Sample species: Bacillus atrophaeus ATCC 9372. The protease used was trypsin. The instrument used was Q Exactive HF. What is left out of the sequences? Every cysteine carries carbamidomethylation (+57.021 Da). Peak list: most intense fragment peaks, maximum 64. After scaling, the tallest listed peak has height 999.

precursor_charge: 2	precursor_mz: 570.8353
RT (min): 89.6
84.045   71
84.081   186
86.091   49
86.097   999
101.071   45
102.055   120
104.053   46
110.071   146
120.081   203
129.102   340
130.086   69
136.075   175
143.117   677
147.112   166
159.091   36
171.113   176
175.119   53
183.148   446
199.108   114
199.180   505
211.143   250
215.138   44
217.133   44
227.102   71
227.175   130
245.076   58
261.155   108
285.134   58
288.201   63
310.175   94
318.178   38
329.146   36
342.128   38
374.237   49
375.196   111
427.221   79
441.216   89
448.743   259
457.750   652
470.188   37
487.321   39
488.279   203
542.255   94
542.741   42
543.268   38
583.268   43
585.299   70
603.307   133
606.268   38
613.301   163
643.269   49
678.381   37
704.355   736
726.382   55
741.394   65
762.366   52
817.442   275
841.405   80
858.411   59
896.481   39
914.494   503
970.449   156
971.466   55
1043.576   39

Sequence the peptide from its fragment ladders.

Charge 2+ and m/z 570.8353 put the neutral mass of the precursor at 1139.656 Da.

Take water plus a proton (19.018) as the start and read the y series from the C-terminus:
y1 147.112: +128.094 = K
y? 261.155: +114.043 = a mass that would fit N, or G + G
y? 318.178: +57.023 = G
y? 375.196: +57.018 = G
y? 488.279: +113.083 = L/I
y? 603.307: +115.028 = D
y? 704.355: +101.048 = T
y? 817.442: +113.087 = L/I
y? 914.494: +97.052 = P
From the last y ion up to MH+: 226.17 = a mass that would fit L/I + L/I

Sequence with mass gaps: <226.17>PLTDLGG<114.043>K. L is written for L/I.

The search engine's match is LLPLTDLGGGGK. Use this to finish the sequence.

Gap 226.17 -> LL (226.168)
Gap 114.043 -> GG (114.043)
Its calculated mass is 1139.655 Da, and the precursor gives 1139.656.

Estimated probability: 0.99
Peak labels: 86.097 -> imm L/I | 704.355 -> y8 | 457.750 -> y10++ | 199.180 -> a2 | 914.494 -> y10 | 183.148 -> int. LP-CO | 129.102 -> y1-H2O | 817.442 -> y9 | 448.743 -> y10-H2O++ | 211.143 -> int. LP | 488.279 -> y6 | 84.081 -> imm K-NH3 | 147.112 -> y1 | 603.307 -> y7 | 227.175 -> b2 | 375.196 -> y5 | 261.155 -> y3 | 427.221 -> int. PLTD | 585.299 -> y7-H2O | 130.086 -> y1-NH3 | 215.138 -> int. LT | 896.481 -> y10-H2O | 318.178 -> y4
Probably co-isolated: GIEDIATMYK [z=2] - 171.113 -> b2 | 310.175 -> y2 | 441.216 -> y3 | 613.301 -> y5 | 726.382 -> y6 | 841.405 -> y7 | 970.449 -> y8